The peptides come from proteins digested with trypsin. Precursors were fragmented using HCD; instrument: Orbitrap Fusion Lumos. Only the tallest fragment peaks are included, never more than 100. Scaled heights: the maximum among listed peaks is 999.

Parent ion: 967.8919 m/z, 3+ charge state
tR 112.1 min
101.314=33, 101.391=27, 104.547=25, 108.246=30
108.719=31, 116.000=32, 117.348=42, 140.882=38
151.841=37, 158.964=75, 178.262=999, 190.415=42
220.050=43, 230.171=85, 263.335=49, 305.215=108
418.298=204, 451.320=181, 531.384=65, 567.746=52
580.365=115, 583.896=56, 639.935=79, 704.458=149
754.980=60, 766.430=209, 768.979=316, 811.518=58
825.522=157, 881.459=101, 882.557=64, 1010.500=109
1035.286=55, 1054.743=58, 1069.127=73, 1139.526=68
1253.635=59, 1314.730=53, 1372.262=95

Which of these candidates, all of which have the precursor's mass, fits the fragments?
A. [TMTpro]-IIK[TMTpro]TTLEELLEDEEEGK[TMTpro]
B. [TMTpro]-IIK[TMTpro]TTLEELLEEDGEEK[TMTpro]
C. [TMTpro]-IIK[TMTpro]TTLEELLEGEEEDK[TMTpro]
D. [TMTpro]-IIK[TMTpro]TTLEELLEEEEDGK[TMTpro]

The answer is B, [TMTpro]-IIK[TMTpro]TTLEELLEEDGEEK[TMTpro].

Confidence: confident
Explained peaks:
768.979 b8++
766.430 y4
418.298 b1
451.320 y1
825.522 b9++
704.458 b7++
580.365 y2
1010.500 y6
305.215 tag ion
881.459 y5
639.935 b6++
1139.526 y7
531.384 b2